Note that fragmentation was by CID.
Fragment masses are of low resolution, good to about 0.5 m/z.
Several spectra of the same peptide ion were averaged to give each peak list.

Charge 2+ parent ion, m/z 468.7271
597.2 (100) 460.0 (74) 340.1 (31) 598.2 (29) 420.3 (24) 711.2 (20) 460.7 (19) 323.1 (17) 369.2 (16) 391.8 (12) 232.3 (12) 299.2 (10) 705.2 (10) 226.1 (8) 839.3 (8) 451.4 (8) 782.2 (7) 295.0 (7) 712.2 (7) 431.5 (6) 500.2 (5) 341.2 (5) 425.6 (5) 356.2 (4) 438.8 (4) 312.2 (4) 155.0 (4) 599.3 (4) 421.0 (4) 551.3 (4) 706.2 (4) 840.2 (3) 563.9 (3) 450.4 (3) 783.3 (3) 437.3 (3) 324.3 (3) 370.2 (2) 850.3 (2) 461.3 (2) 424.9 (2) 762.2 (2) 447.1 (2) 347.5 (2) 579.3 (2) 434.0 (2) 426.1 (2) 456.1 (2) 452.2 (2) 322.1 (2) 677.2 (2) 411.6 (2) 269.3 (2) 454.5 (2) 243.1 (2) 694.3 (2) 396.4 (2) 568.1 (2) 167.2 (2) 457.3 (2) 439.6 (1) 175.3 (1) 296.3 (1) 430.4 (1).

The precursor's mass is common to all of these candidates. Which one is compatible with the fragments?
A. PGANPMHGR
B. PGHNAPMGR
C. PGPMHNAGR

A. b and y ion matches: 19 for A, 11 for B and 9 for C.

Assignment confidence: 99%
Peaks accounted for: 369.2 [y3], 500.2 [y4], 597.2 [y5], 299.2 [y5^2+], 711.2 [y6], 356.2 [y6^2+], 391.8 [y7^2+], 839.3 [y8], 420.3 [y8^2+], 155.0 [b2], 226.1 [b3], 340.1 [b4], 705.2 [b7], 762.2 [b8], 323.1 [b4-NH3], 460.0 [p-H2O^2+], 460.7 [p-NH3^2+], 370.2 [y3 isotope], 598.2 [y5 isotope], 706.2 [b7 isotope], 712.2 [y6 isotope], 840.2 [y8 isotope]